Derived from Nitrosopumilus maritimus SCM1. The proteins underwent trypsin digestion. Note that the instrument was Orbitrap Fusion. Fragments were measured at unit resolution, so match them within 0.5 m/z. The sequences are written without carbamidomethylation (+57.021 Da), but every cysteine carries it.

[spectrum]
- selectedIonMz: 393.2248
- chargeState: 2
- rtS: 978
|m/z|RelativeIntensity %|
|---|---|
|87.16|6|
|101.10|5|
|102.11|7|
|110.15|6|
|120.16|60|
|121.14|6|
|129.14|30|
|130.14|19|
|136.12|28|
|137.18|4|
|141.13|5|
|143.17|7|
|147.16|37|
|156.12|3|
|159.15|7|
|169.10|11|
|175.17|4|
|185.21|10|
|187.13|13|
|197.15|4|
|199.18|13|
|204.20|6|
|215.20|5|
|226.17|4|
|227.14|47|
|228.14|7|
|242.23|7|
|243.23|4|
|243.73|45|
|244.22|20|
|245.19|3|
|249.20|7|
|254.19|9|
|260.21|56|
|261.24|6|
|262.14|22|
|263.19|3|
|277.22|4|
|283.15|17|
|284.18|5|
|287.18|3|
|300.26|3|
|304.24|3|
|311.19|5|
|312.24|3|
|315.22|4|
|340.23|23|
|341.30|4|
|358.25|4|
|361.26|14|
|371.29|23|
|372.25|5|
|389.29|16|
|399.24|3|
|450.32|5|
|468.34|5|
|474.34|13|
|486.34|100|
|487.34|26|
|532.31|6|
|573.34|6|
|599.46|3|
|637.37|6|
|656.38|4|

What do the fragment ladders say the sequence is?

The neutral mass of the precursor (m/z 393.2248, 2+) is 784.435 Da.

y series, C-terminal end first, starting from the mass of water plus a proton (19.018):
y1 147.16: +128.14 = K/Q
y2 260.21: +113.05 = L/I
y3 389.29: +129.08 = E
y4 486.34: +97.05 = P
y5 599.46: +113.12 = L/I
y6 656.38: +56.92 = G
The whole peptide (MH+) lies 129.06 above the last y ion, matching E

The matching sequence is EGLPELK, which has a calculated mass of 784.433 Da. The masses do not tell L from I or K from Q, so that choice is not read from the ladders.

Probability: 99%
Fragment matches: 102.11 = a1; 129.14 = y1-H2O; 147.16 = y1; 159.15 = a2; 169.10 = b2-H2O; 187.13 = b2; 242.23 = y2-H2O; 243.73 = y4++; 260.21 = y2; 283.15 = b3-NH3; 371.29 = y3-H2O; 389.29 = y3; 468.34 = y4-H2O; 486.34 = y4; 487.34 = y4 isotope; 599.46 = y5; 656.38 = y6